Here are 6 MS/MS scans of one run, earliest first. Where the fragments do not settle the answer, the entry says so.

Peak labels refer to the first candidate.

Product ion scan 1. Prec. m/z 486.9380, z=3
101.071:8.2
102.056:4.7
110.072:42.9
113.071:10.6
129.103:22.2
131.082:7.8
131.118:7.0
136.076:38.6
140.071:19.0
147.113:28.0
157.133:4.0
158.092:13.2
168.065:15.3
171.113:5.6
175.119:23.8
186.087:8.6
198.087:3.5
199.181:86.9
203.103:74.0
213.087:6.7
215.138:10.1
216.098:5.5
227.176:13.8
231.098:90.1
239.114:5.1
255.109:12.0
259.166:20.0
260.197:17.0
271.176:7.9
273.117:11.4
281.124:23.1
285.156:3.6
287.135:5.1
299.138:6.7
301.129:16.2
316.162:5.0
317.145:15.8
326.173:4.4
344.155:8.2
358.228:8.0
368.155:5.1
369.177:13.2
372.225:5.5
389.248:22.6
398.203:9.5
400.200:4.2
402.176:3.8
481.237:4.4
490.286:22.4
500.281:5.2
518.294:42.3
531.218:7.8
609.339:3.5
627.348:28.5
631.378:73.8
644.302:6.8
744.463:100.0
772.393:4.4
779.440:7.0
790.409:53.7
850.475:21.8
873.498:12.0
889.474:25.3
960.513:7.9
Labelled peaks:
* 102.06 = immonium E
* 110.07 = immonium H
* 129.10 = y_1-18
* 136.08 = immonium Y
* 147.11 = y_1
* 199.18 = a_2
* 227.18 = b_2
* 255.11 = int GTN-18
* 260.20 = y_2
* 273.12 = int GTN
* 285.16 = int NAV
* 287.14 = int TNA
* 344.16 = int GTNA
* 368.16 = int HTE
* 400.20 = int VYH
* 402.18 = int YHT
* 481.24 = int HTEL
* 490.29 = y_4
* 531.22 = int YHTE
* 609.34 = y_5-18
* 627.35 = y_5
* 772.39 = y_6-18
* 790.41 = y_6
* 889.47 = y_7
* 960.51 = y_8
Proposed peptide: IIGTNAVYHTELK
Assignment confidence: firm
Other possibilities: n/a
Intensity explained: 38%
Likely also present: TEILETIR (2+, m/z 487.78): y_1 175.12, b_2 231.10, y_3 389.25, y_4 518.29, y_5 631.38, y_6 744.46, y_7 873.50

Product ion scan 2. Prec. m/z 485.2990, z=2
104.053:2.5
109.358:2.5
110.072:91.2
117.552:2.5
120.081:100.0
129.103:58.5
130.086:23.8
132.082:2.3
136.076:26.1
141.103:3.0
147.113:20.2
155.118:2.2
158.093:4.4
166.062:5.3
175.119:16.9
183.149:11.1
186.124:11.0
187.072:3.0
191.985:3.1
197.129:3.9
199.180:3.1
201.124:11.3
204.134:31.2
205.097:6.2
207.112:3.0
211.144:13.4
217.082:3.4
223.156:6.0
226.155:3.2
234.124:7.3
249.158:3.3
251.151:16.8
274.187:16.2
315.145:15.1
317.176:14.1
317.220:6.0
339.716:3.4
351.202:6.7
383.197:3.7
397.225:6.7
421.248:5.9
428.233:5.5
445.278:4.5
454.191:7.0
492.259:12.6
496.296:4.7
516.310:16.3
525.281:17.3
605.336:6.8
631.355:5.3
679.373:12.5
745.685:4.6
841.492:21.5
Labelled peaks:
* 129.10 = y_1-18
* 130.09 = y_1-17
* 147.11 = y_1
* 186.12 = y_2-18
* 204.13 = y_2
* 226.16 = b_2
* 317.22 = y_3
* 421.25 = y_7(2+)
* 445.28 = y_4
* 631.36 = y_5
* 841.49 = y_7
Proposed peptide: KPLWQLGK
Assignment confidence: firm
Other possibilities: n/a
Intensity explained: 27%

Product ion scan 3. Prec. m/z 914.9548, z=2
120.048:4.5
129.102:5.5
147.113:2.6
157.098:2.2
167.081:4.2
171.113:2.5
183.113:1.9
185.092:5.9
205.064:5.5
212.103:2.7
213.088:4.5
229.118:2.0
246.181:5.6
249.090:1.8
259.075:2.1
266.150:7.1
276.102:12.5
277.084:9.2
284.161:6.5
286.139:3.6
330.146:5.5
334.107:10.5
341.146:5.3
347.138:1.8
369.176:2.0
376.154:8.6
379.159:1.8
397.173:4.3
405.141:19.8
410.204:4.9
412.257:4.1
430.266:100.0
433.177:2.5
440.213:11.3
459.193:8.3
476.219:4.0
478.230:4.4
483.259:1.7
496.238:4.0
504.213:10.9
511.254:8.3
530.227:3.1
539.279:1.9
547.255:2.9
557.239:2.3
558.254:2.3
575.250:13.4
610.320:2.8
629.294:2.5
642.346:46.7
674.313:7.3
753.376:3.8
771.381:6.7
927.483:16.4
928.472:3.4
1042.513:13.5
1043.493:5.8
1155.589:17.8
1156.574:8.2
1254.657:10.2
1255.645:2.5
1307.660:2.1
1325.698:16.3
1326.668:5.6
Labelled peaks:
* 129.10 = y_1-18
* 147.11 = y_1
* 157.10 = int GV
* 167.08 = int PS-18
* 171.11 = int VA
* 185.09 = int PS
* 205.06 = int GM[+15.9949]
* 212.10 = b_3-64
* 213.09 = int PD
* 229.12 = int EV
* 246.18 = y_2
* 249.09 = int M[+15.9949]E-28
* 259.08 = int M[+15.9949]E-18
* 266.15 = int PSV-18
* 276.10 = b_3
* 277.08 = int M[+15.9949]E
* 284.16 = int PSV
* 286.14 = int IDG
* 334.11 = int GM[+15.9949]E
* 341.15 = b_4-64
* 376.15 = int M[+15.9949]EV
* 397.17 = int PDPS
* 405.14 = b_4
* 412.26 = y_4-18
* 430.27 = y_4
* 433.18 = int GM[+15.9949]EV
* 440.21 = b_5-64
* 476.22 = a_5
* 496.24 = int PDPSV
* 504.21 = b_5
* 511.25 = b_6-64
* 547.26 = a_6
* 557.24 = b_6-18
* 575.25 = b_6
* 610.32 = b_7-64
* 642.35 = y_6
* 674.31 = b_7
* 753.38 = y_7-18
* 771.38 = y_7
* 927.48 = y_9
* 1042.51 = y_10
* 1155.59 = y_11
* 1254.66 = y_12
* 1325.70 = y_13
Proposed peptide: AGM[+15.9949]EVAVIDGVEPDPSVK
Assignment confidence: firm
Other possibilities: n/a
Intensity explained: 86%

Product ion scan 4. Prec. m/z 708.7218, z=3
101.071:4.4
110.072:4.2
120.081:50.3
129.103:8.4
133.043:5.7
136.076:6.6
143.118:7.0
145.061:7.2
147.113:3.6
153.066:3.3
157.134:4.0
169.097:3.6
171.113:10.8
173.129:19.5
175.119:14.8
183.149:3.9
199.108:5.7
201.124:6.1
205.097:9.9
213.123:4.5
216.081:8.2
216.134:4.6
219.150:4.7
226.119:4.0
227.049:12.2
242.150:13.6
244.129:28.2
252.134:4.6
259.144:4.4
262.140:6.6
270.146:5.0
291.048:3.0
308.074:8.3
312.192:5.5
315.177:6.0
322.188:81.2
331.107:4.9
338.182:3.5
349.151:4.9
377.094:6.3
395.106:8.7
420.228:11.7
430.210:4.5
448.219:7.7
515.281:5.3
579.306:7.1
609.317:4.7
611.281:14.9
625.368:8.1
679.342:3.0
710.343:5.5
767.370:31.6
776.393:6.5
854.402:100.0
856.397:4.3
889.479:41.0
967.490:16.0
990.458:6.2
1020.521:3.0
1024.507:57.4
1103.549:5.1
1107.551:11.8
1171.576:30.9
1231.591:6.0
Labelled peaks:
* 101.07 = immonium Q
* 110.07 = immonium H
* 136.08 = immonium Y
* 143.12 = a_2
* 171.11 = b_2
* 175.12 = y_1
* 242.15 = b_3
* 338.18 = y_2
* 990.46 = y_8
* 1103.55 = y_9
* 1231.59 = y_10
Proposed peptide: IGAIAVPATVQLASHDIEYR
Assignment confidence: good
Other possibilities: n/a
Intensity explained: 10%
Likely also present: SGVFGISGVSSDFR (2+, m/z 707.85): b_2 145.06, b_3 244.13, y_2 322.19, b_5 448.22, y_5 611.28, y_6 710.34, y_7 767.37, y_8 854.40, y_9 967.49, y_10 1024.51, y_11 1171.58

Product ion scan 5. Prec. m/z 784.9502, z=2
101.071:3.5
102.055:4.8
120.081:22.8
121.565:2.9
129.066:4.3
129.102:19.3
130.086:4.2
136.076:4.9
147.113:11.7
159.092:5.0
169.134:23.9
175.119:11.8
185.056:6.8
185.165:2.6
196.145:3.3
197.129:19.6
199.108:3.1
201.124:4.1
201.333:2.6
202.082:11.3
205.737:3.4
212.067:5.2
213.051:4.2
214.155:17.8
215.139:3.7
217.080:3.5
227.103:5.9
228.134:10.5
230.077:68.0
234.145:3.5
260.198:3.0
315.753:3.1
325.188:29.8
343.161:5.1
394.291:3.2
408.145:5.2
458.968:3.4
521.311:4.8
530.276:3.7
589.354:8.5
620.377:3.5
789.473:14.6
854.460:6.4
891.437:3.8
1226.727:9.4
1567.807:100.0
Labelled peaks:
* 101.07 = immonium Q
* 129.10 = y_1-18
* 130.09 = y_1-17
* 147.11 = y_1
* 202.08 = a_2
* 212.07 = b_2-18
* 213.05 = b_2-17
* 230.08 = b_2
* 260.20 = y_2
* 325.19 = int NLP
* 343.16 = b_3
* 589.35 = y_5
* 789.47 = y_7
* 1226.73 = y_11
Proposed peptide: DNLPVQITVTDIIK
Assignment confidence: good
Other possibilities: n/a
Intensity explained: 39%

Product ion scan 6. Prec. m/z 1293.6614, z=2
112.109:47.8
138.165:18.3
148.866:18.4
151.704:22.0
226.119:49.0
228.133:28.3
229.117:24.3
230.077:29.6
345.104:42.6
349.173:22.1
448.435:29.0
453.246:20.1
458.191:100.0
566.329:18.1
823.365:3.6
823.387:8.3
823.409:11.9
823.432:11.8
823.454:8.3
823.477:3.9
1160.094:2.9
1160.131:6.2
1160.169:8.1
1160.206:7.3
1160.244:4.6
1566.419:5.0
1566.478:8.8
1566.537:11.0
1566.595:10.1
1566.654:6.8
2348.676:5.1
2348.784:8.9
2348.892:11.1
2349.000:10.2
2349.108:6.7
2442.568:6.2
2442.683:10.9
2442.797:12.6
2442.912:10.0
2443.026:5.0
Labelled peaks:
* 229.12 = b_2
* 345.10 = int DND
* 349.17 = y_3
* 453.25 = int PQIN
* 458.19 = b_4
* 566.33 = int PQINI
* 823.41 = y_7
Proposed peptide: LDNDIVPQINILWDNPYTISDK
Assignment confidence: tentative
Other possibilities: n/a

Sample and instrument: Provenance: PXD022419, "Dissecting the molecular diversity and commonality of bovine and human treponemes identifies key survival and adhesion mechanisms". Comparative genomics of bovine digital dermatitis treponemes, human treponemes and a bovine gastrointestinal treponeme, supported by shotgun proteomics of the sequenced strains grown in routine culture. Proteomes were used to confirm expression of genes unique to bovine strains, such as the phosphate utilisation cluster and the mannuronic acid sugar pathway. Sample conditions: organism: Treponema pedis; material: cell pellet. The protein sample was treated with trypsin for digestion. Spectra were acquired on Q Exactive.